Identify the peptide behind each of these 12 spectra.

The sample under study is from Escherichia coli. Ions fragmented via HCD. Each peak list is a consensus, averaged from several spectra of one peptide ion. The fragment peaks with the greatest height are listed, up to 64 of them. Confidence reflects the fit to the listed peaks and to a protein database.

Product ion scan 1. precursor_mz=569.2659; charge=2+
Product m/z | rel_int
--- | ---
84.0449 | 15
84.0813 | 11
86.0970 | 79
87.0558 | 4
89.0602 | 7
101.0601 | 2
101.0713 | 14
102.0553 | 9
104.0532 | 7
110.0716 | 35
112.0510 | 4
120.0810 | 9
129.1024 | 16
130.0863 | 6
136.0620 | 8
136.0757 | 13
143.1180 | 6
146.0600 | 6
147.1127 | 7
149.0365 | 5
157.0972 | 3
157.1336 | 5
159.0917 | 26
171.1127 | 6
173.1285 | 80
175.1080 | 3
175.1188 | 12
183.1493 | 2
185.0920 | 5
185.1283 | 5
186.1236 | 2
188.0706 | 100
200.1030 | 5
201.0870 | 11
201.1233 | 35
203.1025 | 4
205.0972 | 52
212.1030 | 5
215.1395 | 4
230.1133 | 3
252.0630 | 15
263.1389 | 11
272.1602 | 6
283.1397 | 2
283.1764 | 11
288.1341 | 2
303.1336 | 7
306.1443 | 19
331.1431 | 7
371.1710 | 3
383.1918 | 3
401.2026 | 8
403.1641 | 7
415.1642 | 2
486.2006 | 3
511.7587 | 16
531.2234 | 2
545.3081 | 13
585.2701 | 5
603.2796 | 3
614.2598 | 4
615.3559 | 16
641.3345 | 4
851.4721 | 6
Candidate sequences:
1. TVAEMAQTTW - confident, 99%
Bonds covered: 6 of 9
Residues the ladder does not order: T1-V2, M5-A6, Q7-T8
Peak annotations:
  205.0972 y1 +W
  306.1443 y2 +T
  201.1233 b2 +TV
  272.1602 b3 +A
  401.2026 b4 +E
  603.2796 b6 +MA
  288.1341 y2-H2O
  383.1918 b4-H2O
  585.2701 b6-H2O
  173.1285 a2
  331.1431 int MAQ
  403.1641 int AEMA
  84.0449 imm(E-H2O)
  101.0713 imm(Q)
  102.0553 imm(E)
  104.0532 imm(M)
  159.0917 imm(W)

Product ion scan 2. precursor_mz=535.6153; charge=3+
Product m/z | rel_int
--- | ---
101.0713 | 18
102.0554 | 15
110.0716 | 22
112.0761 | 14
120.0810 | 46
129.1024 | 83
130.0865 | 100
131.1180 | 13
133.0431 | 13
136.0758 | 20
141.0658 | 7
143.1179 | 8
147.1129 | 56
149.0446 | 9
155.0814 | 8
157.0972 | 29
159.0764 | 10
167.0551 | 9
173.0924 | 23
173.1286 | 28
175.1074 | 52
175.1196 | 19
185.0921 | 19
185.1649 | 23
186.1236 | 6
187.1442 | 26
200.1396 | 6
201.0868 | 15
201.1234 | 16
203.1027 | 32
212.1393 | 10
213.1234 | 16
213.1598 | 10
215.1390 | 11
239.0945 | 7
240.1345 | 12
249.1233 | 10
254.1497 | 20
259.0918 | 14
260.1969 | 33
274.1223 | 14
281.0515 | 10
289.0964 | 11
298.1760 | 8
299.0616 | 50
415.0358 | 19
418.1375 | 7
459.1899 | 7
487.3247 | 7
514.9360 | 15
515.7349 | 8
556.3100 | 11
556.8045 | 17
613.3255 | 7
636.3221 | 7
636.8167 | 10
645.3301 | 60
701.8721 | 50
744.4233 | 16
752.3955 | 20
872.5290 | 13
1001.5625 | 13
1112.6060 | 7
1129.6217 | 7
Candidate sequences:
1. TTLC(+57.02)QEKEQNILK - confident, 99%
Bonds covered: 10 of 12
Protein's organism: Escherichia coli
Residues the ladder does not order: E6-K7, E8-Q9
Peak annotations:
  147.1129 y1 +K
  260.1969 y2 +L
  187.1442 y3²⁺ +I
  487.3247 y4 +N
  744.4233 y6 +EQ
  1001.5625 y8 +EK
  1129.6217 y9 +Q
  645.3301 y10²⁺ +C(+57.02)
  701.8721 y11²⁺ +L
  752.3955 y12²⁺ +T
  203.1027 b2 +TT
  129.1024 y1-H2O
  130.0865 y1-NH3
  556.3100 y9-H2O²⁺
  556.8045 y9-NH3²⁺
  636.3221 y10-H2O²⁺
  636.8167 y10-NH3²⁺
  185.0921 b2-H2O
  298.1760 b3-H2O
  175.1074 a2
  215.1390 int TL
  274.1223 int LC(+57.02)
  289.0964 int C(+57.02)Q
  418.1375 int C(+57.02)QE
  101.0713 imm(Q)
  102.0554 imm(E)
  133.0431 imm(C(cam))

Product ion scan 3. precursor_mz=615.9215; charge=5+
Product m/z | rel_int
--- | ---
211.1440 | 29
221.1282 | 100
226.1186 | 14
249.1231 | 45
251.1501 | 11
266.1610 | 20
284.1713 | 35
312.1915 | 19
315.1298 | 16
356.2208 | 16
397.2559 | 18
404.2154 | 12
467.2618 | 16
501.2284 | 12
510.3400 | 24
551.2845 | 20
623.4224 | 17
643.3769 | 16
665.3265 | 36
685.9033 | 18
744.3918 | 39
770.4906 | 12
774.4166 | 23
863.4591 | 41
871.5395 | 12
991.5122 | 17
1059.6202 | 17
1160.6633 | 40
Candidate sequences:
1. TFAQDLTNQKGEDAWPITSTTFILIHK - fairly confident, 90%
Bonds covered: 10 of 26
Protein's organism: Escherichia coli
Residues the ladder does not order: T1-F2, A3-W15, P16-I17, S19-T20, H26-K27
Peak annotations:
  284.1713 y2 +HK
  397.2559 y3 +I
  510.3400 y4 +L
  623.4224 y5 +I
  770.4906 y6 +F
  871.5395 y7 +T
  1059.6202 y9 +ST
  1160.6633 y10 +T
  685.9033 y12²⁺ +PI
  249.1231 b2 +TF
  266.1610 y2-H2O
  863.4591 y15-NH3²⁺
  221.1282 a2
  211.1440 int PI
  251.1501 int IH
  312.1915 int PIT
  315.1298 int AQD

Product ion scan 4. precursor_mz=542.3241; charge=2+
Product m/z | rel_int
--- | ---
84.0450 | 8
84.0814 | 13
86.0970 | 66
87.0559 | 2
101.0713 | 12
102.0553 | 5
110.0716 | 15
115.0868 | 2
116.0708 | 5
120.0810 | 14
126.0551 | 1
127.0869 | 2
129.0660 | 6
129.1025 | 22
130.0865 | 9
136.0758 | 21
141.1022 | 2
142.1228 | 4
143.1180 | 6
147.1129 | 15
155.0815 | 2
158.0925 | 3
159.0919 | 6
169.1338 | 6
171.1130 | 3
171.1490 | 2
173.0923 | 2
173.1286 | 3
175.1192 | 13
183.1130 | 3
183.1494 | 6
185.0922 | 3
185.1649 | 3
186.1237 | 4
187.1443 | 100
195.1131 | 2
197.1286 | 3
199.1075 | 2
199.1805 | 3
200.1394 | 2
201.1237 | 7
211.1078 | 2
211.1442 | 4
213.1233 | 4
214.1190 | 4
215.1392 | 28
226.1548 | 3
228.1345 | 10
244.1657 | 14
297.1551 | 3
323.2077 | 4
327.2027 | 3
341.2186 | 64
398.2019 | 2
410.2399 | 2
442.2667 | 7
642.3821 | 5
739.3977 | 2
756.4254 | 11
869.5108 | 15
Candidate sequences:
1. TIINVTTPPK - confident, 99%
Bonds covered: 7 of 9
Protein's organism: Escherichia coli
Residues the ladder does not order: T1-I2, V5-T6
Peak annotations:
  147.1129 y1 +K
  244.1657 y2 +P
  341.2186 y3 +P
  756.4254 y7
  869.5108 y8 +I
  215.1392 b2 +TI
  442.2667 b4 +IN
  642.3821 b6 +VT
  129.1025 y1-H2O
  130.0865 y1-NH3
  226.1548 y2-H2O
  323.2077 y3-H2O
  739.3977 y7-NH3
  197.1286 b2-H2O
  187.1443 a2
  171.1130 int TP-CO
  173.1286 int VT-CO
  183.1130 int VT-H2O
  186.1237 int NV-CO
  195.1131 int PP
  199.1075 int TP
  200.1394 int IN-CO
  201.1237 int VT
  214.1190 int NV
  228.1345 int IN
  327.2027 int INV
  84.0814 imm(K-NH3)
  86.0970 imm(L/I)
  87.0559 imm(N)

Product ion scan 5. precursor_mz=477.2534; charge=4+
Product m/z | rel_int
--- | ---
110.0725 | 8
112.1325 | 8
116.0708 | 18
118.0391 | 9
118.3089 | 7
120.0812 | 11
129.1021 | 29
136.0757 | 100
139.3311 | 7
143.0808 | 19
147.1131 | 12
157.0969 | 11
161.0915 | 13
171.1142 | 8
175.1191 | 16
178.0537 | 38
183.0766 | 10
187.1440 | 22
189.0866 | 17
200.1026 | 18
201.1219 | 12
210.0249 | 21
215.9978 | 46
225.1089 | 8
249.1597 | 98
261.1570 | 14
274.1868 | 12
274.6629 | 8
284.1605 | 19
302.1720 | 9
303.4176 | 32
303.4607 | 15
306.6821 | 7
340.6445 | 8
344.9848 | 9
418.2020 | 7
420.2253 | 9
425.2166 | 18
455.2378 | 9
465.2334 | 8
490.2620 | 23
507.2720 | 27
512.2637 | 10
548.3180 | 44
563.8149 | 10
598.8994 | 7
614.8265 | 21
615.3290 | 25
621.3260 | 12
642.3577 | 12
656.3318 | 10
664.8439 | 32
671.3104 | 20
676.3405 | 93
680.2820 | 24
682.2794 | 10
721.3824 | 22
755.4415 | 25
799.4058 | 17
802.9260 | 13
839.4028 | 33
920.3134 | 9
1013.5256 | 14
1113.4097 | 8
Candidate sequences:
1. STLYLSDITIKTN(+0.98)GHNK - confident, 99%
Bonds covered: 12 of 16
Residues the ladder does not order: S1-T2, T9-I10, T12-N13, G14-H15
Peak annotations:
  147.1131 y1 +K
  261.1570 y2 +N
  455.2378 y4 +GH
  671.3104 y6 +TN(+0.98)
  799.4058 y7 +K
  1013.5256 y9 +TI
  507.2720 y9²⁺
  563.8149 y10²⁺ +I
  621.3260 y11²⁺ +D
  664.8439 y12²⁺ +S
  721.3824 y13²⁺ +L
  802.9260 y14²⁺ +Y
  189.0866 b2 +ST
  302.1720 b3 +L
  465.2334 b4 +Y
  129.1021 y1-H2O
  656.3318 y12-NH3²⁺
  284.1605 b3-H2O
  161.0915 a2
  110.0725 imm(H)
  136.0757 imm(Y)

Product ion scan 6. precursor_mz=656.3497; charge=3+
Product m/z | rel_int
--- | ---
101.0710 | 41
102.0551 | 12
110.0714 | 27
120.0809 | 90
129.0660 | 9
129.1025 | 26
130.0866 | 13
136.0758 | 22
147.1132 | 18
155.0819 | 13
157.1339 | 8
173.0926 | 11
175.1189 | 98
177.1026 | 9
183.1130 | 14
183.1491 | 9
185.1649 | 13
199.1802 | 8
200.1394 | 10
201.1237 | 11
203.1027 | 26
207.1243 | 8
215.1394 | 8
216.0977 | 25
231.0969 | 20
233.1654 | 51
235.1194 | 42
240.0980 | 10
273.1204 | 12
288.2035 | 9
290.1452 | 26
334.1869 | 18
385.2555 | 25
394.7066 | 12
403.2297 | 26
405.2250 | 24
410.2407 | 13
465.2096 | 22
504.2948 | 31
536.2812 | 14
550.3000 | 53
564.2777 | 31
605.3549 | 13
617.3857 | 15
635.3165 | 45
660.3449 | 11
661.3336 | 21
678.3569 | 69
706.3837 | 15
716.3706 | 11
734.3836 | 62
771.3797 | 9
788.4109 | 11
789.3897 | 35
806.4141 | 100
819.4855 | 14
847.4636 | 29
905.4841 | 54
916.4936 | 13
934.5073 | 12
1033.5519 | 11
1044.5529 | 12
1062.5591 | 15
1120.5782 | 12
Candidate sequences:
1. TEPHVAVLSQVQQFLDR - confident, 99%
Bonds covered: 14 of 16
Protein's organism: Escherichia coli
Residues the ladder does not order: T1-E2, P3-H4
Peak annotations:
  175.1189 y1 +R
  290.1452 y2 +D
  403.2297 y3 +L
  550.3000 y4 +F
  678.3569 y5 +Q
  806.4141 y6 +Q
  905.4841 y7 +V
  1033.5519 y8 +Q
  1120.5782 y9 +S
  231.0969 b2 +TE
  465.2096 b4 +PH
  564.2777 b5 +V
  635.3165 b6 +A
  734.3836 b7 +V
  847.4636 b8 +L
  934.5073 b9 +S
  1062.5591 b10 +Q
  273.1204 y2-NH3
  660.3449 y5-H2O
  661.3336 y5-NH3
  788.4109 y6-H2O
  789.3897 y6-NH3
  394.7066 y6-H2O²⁺
  716.3706 b7-H2O
  916.4936 b9-H2O
  1044.5529 b10-H2O
  203.1027 a2
  536.2812 a5
  706.3837 a7
  183.1130 int LS-H2O
  201.1237 int LS
  207.1243 int PH-CO
  216.0977 int SQ
  235.1194 int PH
  334.1869 int PHV
  405.2250 int PHVA
  504.2948 int PHVAV
  617.3857 int PHVAVL
  101.0710 imm(Q)
  102.0551 imm(E)
  110.0714 imm(H)
  120.0809 imm(F)

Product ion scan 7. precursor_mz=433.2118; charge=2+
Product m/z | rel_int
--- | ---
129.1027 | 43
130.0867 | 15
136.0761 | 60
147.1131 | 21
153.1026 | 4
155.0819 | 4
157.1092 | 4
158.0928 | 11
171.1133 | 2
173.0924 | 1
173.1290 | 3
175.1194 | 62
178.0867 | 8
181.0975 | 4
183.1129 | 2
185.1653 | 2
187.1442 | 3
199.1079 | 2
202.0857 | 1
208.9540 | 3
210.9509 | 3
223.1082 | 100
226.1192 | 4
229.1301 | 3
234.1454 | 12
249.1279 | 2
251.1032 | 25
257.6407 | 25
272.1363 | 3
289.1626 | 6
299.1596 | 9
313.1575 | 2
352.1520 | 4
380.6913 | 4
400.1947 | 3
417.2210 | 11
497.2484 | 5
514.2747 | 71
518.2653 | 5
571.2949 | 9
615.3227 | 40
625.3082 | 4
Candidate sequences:
1. SYTPQNR - confident, 99%
Bonds covered: 5 of 6
Protein's organism: Escherichia coli
Residues the ladder does not order: S1-Y2
Peak annotations:
  175.1194 y1 +R
  289.1626 y2 +N
  417.2210 y3 +Q
  514.2747 y4 +P
  257.6407 y4²⁺
  615.3227 y5 +T
  251.1032 b2 +SY
  352.1520 b3 +T
  157.1092 y1-H2O
  158.0928 y1-NH3
  272.1363 y2-NH3
  400.1947 y3-NH3
  497.2484 y4-NH3
  249.1279 y4-NH3²⁺
  299.1596 y5-H2O²⁺
  380.6913 y6-H2O²⁺
  223.1082 a2
  171.1133 int TP-CO
  181.0975 int TP-H2O
  199.1079 int TP
  226.1192 int PQ
  136.0761 imm(Y)

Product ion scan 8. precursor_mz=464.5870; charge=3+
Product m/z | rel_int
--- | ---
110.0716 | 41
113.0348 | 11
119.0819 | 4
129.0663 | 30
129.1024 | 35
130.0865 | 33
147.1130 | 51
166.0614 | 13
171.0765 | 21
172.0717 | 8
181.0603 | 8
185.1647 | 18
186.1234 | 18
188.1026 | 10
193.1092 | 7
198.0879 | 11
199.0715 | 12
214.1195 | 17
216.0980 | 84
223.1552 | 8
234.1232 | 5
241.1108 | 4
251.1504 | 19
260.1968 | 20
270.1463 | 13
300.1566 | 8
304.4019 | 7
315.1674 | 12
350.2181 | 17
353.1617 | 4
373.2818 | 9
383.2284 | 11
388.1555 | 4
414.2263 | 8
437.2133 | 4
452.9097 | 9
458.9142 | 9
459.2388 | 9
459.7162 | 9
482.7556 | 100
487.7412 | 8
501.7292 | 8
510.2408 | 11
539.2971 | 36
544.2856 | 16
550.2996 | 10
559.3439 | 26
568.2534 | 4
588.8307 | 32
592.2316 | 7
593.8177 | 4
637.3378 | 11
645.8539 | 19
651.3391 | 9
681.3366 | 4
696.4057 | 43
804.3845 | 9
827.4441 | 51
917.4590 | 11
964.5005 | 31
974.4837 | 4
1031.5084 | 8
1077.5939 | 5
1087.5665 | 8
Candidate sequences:
1. TNVIHMHGELLK - confident, 99%
Bonds covered: 10 of 11
Protein's organism: Escherichia coli
Residues the ladder does not order: G8-E9
Peak annotations:
  147.1130 y1 +K
  260.1968 y2 +L
  373.2818 y3 +L
  559.3439 y5 +GE
  696.4057 y6 +H
  827.4441 y7 +M
  414.2263 y7²⁺
  964.5005 y8 +H
  482.7556 y8²⁺
  1077.5939 y9 +I
  539.2971 y9²⁺
  588.8307 y10²⁺ +V
  645.8539 y11²⁺ +N
  216.0980 b2 +TN
  315.1674 b3 +V
  510.2408 b9²⁺
  129.1024 y1-H2O
  130.0865 y1-NH3
  637.3378 y11-NH3²⁺
  198.0879 b2-H2O
  199.0715 b2-NH3
  501.7292 b9-NH3²⁺
  188.1026 a2
  458.9142 parent-NH3³⁺
  186.1234 int NV-CO
  214.1195 int NV
  223.1552 int IH-CO
  251.1504 int IH
  300.1566 int GEL
  350.2181 int VIH
  437.2133 int HGEL
  110.0716 imm(H)

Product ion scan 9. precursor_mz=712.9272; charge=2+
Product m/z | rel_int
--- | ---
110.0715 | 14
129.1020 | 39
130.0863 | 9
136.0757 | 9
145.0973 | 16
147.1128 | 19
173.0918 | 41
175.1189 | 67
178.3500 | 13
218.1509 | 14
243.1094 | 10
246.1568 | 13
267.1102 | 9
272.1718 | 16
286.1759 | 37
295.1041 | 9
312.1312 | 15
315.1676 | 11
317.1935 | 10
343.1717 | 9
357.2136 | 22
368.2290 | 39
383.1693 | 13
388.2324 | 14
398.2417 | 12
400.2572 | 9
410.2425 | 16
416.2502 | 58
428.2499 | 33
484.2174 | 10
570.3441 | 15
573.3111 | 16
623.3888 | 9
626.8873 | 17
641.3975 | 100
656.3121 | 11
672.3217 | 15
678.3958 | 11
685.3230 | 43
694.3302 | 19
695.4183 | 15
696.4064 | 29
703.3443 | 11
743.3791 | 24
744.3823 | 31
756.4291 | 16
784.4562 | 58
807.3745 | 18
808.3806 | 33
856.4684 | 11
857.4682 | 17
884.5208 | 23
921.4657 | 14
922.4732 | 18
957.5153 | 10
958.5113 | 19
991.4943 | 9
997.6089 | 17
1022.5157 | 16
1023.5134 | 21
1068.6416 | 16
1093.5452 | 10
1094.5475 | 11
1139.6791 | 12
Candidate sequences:
1. TALAALKDPKPTAK - confident, 99%
Bonds covered: 10 of 13
Protein's organism: Escherichia coli
Residues the ladder does not order: T1-A2, P9-K10, P11-T12
Peak annotations:
  147.1128 y1 +K
  218.1509 y2 +A
  416.2502 y4 +PT
  641.3975 y6 +PK
  756.4291 y7 +D
  884.5208 y8 +K
  997.6089 y9 +L
  1068.6416 y10 +A
  1139.6791 y11 +A
  570.3441 y11²⁺
  626.8873 y12²⁺ +L
  173.0918 b2 +TA
  286.1759 b3 +L
  357.2136 b4 +A
  428.2499 b5 +A
  784.4562 b8 +LKD
  129.1020 y1-H2O
  130.0863 y1-NH3
  398.2417 y4-H2O
  623.3888 y6-H2O
  410.2425 b5-H2O
  145.0973 a2
  400.2572 a5

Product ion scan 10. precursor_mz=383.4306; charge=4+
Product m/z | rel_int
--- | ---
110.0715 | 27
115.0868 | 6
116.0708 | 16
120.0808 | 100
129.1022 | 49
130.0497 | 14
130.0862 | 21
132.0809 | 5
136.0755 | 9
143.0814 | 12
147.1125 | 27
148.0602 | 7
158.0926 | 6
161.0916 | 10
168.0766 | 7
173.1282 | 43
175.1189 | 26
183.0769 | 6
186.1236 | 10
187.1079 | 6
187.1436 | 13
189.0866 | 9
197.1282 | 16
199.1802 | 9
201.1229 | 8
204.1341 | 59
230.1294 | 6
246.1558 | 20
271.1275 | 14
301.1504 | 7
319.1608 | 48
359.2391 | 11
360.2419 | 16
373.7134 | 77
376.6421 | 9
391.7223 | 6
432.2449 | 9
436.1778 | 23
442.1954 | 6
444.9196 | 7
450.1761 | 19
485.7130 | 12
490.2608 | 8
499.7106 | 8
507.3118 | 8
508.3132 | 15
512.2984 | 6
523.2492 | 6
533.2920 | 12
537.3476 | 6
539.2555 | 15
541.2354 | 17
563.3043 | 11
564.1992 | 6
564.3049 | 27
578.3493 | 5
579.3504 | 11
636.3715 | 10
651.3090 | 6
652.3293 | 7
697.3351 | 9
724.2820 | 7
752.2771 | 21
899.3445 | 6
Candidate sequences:
1. STC(+57.02)EHHFVTIDGK - confident, 99%
Bonds covered: 8 of 12
Protein's organism: Escherichia coli
Residues the ladder does not order: S1-T2, C3-H6
Peak annotations:
  147.1125 y1 +K
  204.1341 y2 +G
  319.1608 y3 +D
  432.2449 y4 +I
  533.2920 y5 +T
  189.0866 b2 +ST
  752.2771 b6
  376.6421 b6²⁺
  899.3445 b7 +F
  450.1761 b7²⁺
  499.7106 b8²⁺ +V
  129.1022 y1-H2O
  130.0862 y1-NH3
  186.1236 y2-H2O
  187.1079 y2-NH3
  301.1504 y3-H2O
  161.0916 a2
  724.2820 a6
  564.1992 int C(+57.02)EHH
  110.0715 imm(H)
  120.0808 imm(F)

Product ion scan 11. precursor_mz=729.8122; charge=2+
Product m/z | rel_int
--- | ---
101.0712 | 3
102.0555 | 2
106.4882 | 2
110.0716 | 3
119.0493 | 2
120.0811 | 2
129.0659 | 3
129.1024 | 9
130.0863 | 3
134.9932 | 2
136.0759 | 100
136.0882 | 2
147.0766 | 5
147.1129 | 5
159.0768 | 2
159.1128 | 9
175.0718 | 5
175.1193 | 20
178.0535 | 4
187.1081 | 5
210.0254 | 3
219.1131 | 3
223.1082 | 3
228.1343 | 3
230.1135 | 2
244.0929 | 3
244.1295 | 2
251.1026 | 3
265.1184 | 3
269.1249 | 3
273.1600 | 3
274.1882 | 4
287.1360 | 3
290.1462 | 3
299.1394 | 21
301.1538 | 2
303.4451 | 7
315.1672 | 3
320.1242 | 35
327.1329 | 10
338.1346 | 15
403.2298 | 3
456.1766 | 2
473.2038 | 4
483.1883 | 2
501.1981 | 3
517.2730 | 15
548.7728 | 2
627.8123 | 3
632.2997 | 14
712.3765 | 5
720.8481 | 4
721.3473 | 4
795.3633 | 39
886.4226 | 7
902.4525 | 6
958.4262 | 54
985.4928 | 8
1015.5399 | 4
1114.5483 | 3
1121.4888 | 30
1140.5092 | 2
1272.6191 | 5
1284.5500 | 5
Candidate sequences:
1. SSYYYYDNIDR - confident, 99%
Bonds covered: 9 of 10
Residues the ladder does not order: none
Peak annotations:
  175.1193 y1 +R
  290.1462 y2 +D
  403.2298 y3 +I
  517.2730 y4 +N
  632.2997 y5 +D
  795.3633 y6 +Y
  958.4262 y7 +Y
  1121.4888 y8 +Y
  175.0718 b2 +SS
  338.1346 b3 +Y
  501.1981 b4 +Y
  320.1242 b3-H2O
  483.1883 b4-H2O
  147.0766 a2
  473.2038 a4
  223.1082 int SY-CO
  228.1343 int NI
  251.1026 int SY
  299.1394 int YY-CO
  327.1329 int YY
  136.0759 imm(Y)

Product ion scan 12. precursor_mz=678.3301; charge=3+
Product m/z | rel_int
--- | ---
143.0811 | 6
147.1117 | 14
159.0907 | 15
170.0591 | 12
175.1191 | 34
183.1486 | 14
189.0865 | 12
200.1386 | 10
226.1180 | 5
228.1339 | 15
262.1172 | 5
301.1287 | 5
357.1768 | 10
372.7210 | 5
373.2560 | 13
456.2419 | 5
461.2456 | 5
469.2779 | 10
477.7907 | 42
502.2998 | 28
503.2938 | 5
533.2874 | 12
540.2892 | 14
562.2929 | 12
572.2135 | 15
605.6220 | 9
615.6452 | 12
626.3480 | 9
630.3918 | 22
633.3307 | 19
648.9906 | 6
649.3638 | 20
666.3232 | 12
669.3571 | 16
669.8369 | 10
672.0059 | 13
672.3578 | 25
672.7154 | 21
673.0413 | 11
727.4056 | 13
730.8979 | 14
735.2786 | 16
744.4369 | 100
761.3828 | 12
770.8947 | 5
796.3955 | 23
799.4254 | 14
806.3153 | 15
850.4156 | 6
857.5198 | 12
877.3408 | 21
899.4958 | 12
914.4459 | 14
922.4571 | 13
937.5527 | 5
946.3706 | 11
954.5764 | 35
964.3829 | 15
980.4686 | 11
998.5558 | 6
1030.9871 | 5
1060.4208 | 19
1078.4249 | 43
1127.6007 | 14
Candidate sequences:
1. STMDHYAASN(+0.98)PLNKEVVR - confident, 99%
Bonds covered: 12 of 17
Protein's organism: Escherichia coli
Residues the ladder does not order: S1-T2, M3-H5, A8-S9
Peak annotations:
  175.1191 y1 +R
  373.2560 y3 +VV
  502.2998 y4 +E
  630.3918 y5 +K
  744.4369 y6 +N
  372.7210 y6²⁺
  857.5198 y7 +L
  954.5764 y8 +P
  477.7907 y8²⁺
  615.6452 y16³⁺
  189.0865 b2 +ST
  572.2135 b5 +MDH
  735.2786 b6 +Y
  806.3153 b7 +A
  964.3829 b9 +AS
  727.4056 y6-NH3
  937.5527 y8-NH3
  469.2779 y8-NH3²⁺
  914.4459 y16-NH3²⁺
  946.3706 b9-H2O
  143.0811 int AA
  200.1386 int LN-CO
  228.1339 int LN
  301.1287 int HY